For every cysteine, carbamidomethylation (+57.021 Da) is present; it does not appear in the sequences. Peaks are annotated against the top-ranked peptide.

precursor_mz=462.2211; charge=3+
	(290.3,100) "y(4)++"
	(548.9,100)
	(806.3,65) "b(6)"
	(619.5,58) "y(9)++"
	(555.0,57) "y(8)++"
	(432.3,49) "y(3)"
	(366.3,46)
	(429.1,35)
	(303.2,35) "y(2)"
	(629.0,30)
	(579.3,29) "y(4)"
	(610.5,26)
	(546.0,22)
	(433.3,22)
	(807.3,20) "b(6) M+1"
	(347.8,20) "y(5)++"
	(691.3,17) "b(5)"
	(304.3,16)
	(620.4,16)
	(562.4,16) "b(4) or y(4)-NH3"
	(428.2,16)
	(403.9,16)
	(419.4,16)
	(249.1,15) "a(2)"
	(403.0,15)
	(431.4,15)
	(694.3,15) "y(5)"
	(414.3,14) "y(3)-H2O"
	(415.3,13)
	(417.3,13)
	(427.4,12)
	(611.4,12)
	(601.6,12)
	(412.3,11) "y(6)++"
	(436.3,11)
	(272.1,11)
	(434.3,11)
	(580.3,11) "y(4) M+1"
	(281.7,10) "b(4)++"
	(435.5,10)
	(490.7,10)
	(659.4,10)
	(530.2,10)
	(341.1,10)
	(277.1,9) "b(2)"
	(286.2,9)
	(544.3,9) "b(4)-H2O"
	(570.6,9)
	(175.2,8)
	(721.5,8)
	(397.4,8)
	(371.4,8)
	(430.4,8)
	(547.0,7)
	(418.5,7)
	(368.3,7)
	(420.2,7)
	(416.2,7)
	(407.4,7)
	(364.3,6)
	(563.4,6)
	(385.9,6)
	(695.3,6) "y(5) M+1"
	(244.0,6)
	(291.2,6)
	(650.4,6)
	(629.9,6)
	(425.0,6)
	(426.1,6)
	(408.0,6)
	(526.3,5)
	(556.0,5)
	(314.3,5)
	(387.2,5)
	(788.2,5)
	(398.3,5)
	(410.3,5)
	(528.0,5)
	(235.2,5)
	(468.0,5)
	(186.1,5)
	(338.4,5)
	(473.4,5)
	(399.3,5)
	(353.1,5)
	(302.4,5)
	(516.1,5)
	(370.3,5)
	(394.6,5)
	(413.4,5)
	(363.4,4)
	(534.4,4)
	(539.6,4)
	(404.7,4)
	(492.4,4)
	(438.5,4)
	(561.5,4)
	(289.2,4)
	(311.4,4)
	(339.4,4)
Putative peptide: FEREEDFERK (prob. 0.99)
Mods: none | Elemental formula: C60H89N17O21 | Intensity explained: 40% | Bond coverage: 7 of 9 | Neutral mass: 1383.641 Da

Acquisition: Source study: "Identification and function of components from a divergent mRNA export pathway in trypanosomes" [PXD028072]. Sample species: Trypanosoma cruzi Dm28c. Sample details: strain: Dm28c; treatment: pull-down bait TcSub2. The proteins underwent trypsin digestion. Measurements were performed with LTQ Orbitrap XL ETD as the instrument. Low-resolution MS/MS; allow 0.5 m/z on fragment masses.